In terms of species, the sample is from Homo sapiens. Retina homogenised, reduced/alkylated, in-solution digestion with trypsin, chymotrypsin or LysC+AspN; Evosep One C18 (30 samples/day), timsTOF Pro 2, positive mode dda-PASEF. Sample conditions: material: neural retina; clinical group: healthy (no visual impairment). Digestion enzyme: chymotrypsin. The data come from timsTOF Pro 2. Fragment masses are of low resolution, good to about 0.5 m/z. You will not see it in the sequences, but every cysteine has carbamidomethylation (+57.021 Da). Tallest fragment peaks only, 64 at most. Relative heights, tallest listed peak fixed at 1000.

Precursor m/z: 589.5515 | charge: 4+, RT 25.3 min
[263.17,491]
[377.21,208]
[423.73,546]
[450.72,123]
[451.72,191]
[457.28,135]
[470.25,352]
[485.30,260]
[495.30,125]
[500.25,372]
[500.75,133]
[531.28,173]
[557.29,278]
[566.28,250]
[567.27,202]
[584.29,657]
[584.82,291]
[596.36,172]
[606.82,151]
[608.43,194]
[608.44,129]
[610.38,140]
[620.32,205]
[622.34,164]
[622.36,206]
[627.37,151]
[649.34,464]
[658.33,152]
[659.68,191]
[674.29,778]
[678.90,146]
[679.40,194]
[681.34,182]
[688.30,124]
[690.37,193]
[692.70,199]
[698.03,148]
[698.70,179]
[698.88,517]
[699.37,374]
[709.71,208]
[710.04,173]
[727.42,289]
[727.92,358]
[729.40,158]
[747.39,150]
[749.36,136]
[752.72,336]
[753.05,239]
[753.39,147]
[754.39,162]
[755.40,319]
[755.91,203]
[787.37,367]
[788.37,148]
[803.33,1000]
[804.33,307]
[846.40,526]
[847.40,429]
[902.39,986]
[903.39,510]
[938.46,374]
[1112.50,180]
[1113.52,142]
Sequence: VEERSGEDPLVKGIPEDKNPF
P(correct): 0.99
Mods: none
Precursor mass error: +0.6 ppm
Intensity explained: 40%
Bonds covered: 13 of 20
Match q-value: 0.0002
Protein match: Guanine nucleotide-binding protein G(T) subunit gamma-T1 (GNGT1, P63211)
Order not fixed by the main ion series: E3-G6, V11-G13, D17-K18, P20-F21
Ion assignments: y2 (263.17), y3 (377.21), y7²⁺ (423.73), b8²⁺ (451.72), b9²⁺ (500.25), y5 (620.32), y11²⁺ (622.36), b6 (658.33), y12²⁺ (678.90), b13²⁺ (698.88), y19³⁺ (710.04), y13²⁺ (727.42), y6 (749.36), y20³⁺ (752.72), b14²⁺ (755.40), b7 (787.37), b7 isotope (788.37), y7 (846.40), b8 (902.39), b8 isotope (903.39), b10 (1112.50), b10 isotope (1113.52)